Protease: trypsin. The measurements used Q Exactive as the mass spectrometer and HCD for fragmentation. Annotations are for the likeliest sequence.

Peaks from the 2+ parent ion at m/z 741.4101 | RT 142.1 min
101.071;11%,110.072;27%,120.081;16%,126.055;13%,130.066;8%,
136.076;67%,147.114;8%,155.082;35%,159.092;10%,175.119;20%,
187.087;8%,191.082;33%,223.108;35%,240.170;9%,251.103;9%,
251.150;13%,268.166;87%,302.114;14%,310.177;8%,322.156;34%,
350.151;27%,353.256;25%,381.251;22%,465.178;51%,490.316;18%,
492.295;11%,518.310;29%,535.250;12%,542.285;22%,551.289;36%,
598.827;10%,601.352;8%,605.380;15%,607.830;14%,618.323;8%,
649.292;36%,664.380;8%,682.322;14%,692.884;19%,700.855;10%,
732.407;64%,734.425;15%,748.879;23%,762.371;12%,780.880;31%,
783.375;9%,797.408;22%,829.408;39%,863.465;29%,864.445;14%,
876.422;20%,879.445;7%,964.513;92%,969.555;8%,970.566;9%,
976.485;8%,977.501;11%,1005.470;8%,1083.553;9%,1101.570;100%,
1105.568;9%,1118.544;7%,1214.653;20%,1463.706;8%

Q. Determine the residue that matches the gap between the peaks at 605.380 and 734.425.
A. The interval measures 129.045 and matches glutamate (E), residue mass 129.043.

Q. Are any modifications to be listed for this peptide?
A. No, none.

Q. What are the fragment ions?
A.
* 110.07 = imm H
* 120.08 = imm F
* 155.08 = b2
* 175.12 = y1
* 240.17 = a3
* 251.15 = int. LH
* 268.17 = b3
* 353.26 = a4
* 381.25 = b4
* 490.32 = a5
* 492.30 = y4
* 518.31 = b5
* 542.29 = y9-H2O++
* 551.29 = y9++
* 598.83 = y10-H2O++
* 601.35 = b6-H2O
* 605.38 = y5
* 607.83 = y10++
* 664.38 = y11++
* 692.88 = y12++
* 732.41 = precursor-H2O++
* 734.43 = y6
* 863.47 = y7
* 964.51 = y8
* 1083.55 = y9-H2O
* 1101.57 = y9
* 1214.65 = y10

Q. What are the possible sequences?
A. {"PGLLHTEELGFLR": 0.99}

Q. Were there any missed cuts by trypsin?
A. There are none.